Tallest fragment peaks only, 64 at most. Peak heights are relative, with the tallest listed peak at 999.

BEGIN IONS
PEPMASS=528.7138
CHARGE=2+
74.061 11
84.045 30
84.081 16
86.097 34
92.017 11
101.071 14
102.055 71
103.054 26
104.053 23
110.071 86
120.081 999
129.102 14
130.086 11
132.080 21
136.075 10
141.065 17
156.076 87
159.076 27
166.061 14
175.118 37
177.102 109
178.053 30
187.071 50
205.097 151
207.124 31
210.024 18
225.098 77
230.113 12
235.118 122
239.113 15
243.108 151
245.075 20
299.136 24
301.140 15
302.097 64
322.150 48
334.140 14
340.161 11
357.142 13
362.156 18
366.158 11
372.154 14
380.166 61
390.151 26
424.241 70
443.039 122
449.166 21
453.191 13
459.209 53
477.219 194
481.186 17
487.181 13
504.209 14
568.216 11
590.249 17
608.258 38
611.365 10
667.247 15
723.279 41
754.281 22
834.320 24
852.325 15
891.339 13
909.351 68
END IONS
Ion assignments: 156.076 y1 +H, 243.108 y2 +S, 380.166 y3 +H, 477.219 y4 +P, 239.113 y4++, 608.258 y5 +M, 723.279 y6 +D, 852.325 y7 +E, 909.351 y8 +G, 205.097 b2 +FG, 334.140 b3 +E, 449.166 b4 +D, 225.098 y2-H2O, 362.156 y3-H2O, 459.209 y4-H2O, 590.249 y5-H2O, 834.320 y7-H2O, 891.339 y8-H2O, 177.102 a2, 159.076 int(GE-CO), 187.071 int(GE), 207.124 int(PH-CO), 235.118 int(PH), 245.075 int(ED), 302.097 int(GED), 322.150 int(PHS), 366.158 int(MPH), 453.191 int(MPHS), 481.186 int(DMPH), 84.045 imm E-H2O, 102.055 imm E, 104.053 imm M, 110.071 imm H, 120.081 imm F
Plausible peptides:
#1 FGEDMPHSH	almost certain, 99%
Chemical formula: C45H61N13O15S
Precursor mass error: -0.0 ppm
Bond coverage: 8 of 8
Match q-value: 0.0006
Protein's organism: Mus musculus
Precursor neutral mass: 1055.413 Da
Residues whose order the peaks leave open: none

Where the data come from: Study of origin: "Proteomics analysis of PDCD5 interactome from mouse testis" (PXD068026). Material from Mus musculus was analysed. Experimental condition: material: testis; genotype: wild type; extract: PDCD5 immunoprecipitate. Proteins were proteolysed with trypsin. Spectrometer: Q Exactive Plus. Where isotope peaks gave a fragment's charge, it was converted to its singly charged m/z.